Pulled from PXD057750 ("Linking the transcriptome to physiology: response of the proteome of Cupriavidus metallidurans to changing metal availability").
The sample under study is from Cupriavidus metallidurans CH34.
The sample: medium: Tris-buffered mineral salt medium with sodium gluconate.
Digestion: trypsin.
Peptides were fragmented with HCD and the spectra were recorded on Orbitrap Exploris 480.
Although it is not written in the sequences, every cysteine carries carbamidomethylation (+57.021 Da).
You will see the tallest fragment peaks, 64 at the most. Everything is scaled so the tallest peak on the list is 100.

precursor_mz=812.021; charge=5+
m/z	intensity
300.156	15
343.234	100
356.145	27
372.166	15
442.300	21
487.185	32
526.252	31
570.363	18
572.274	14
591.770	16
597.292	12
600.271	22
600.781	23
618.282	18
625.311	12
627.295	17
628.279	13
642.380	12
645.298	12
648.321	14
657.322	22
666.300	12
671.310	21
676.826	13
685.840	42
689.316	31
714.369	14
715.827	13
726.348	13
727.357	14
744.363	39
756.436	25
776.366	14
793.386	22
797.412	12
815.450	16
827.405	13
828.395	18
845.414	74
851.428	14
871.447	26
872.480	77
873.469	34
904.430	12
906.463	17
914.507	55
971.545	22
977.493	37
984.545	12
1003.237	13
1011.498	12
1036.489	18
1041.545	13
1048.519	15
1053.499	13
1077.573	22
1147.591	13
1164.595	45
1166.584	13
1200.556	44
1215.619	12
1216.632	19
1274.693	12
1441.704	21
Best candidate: ELDM(ox)LASTGEQASVALLAIALHGEGIDAVSYTGWQVPVK
Match probability: 0.90
Bonds covered: 11 of 38
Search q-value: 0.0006
Taxon: Cupriavidus metallidurans
Neutral mass: 4055.069 Da
Peak assignments: 343.234 = y3; 914.507 = y8; 1164.595 = y10; 487.185 = b4-H2O; 689.316 = b6; 756.436 = y6; 1077.573 = y9; 600.271 = b5-H2O; 671.310 = b6-H2O; 442.300 = y4; 570.363 = y5; 618.282 = b5; 300.156 = internal EGI; 372.166 = internal GWQ; 648.321 = y18(3+); 1147.591 = y10-NH3; 1041.545 = y30(3+)